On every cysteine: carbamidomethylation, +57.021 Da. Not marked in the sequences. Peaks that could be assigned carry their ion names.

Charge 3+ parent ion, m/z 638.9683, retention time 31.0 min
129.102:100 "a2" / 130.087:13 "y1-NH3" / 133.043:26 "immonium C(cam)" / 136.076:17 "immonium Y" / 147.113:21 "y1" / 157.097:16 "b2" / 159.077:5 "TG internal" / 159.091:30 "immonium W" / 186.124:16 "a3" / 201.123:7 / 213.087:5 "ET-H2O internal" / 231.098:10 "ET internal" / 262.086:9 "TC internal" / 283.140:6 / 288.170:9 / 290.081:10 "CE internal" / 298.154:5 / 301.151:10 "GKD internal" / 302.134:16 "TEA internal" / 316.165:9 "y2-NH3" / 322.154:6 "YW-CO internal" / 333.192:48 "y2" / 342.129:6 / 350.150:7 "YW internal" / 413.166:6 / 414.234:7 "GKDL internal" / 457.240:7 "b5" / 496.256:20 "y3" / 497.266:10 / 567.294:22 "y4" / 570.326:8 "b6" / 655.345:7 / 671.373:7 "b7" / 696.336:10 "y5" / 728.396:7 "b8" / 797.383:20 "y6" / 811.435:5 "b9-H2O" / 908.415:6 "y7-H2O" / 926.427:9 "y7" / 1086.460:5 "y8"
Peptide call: GVGKDLTGTCETEAYWK
Estimated confidence: 99%
Modified residues: only the fixed ones; Calculated mass: 1913.8829 Da; Error: +0.1 ppm; Share of listed intensity explained: 90%; Bond coverage: 13 of 16

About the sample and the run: Conditions of this sample: run type: standard. Fragmentation = HCD. Material: synthetic peptides.